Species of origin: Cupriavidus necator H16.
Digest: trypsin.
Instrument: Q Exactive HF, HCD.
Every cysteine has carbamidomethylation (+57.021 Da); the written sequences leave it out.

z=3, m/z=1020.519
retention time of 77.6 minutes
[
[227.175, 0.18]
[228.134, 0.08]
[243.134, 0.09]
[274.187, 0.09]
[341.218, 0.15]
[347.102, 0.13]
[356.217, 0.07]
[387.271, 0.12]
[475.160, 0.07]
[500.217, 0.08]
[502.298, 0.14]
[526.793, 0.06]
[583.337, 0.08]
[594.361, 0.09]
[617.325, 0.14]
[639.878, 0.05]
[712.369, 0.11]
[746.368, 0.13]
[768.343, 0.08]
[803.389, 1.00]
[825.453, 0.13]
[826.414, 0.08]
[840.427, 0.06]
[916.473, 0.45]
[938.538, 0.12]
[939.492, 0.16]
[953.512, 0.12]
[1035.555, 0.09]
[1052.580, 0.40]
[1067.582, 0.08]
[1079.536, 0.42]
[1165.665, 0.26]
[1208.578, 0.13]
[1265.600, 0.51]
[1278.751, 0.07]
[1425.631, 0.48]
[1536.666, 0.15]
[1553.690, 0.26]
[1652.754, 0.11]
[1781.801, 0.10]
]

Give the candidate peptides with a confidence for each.
LINPGVMDLVLIEVQCGEYLGEDDIVR (0.99)

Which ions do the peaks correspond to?
227.175 b2 | 228.134 int. IN | 243.134 int. IE | 274.187 y2 | 341.218 b3 | 347.102 int. CGE | 356.217 int. LIE | 387.271 y3 | 475.160 int. QCGE | 500.217 int. PGVMD | 502.298 y4 | 594.361 b6 | 617.325 y5 | 746.368 y6 | 768.343 y13-H2O++ | 803.389 y7 | 840.427 b8 | 916.473 y8 | 953.512 b9 | 1035.555 b10-NH3 | 1052.580 b10 | 1079.536 y9 | 1165.665 b11 | 1208.578 y10 | 1265.600 y11 | 1278.751 b12 | 1425.631 y12 | 1536.666 y13-NH3 | 1553.690 y13 | 1652.754 y14 | 1781.801 y15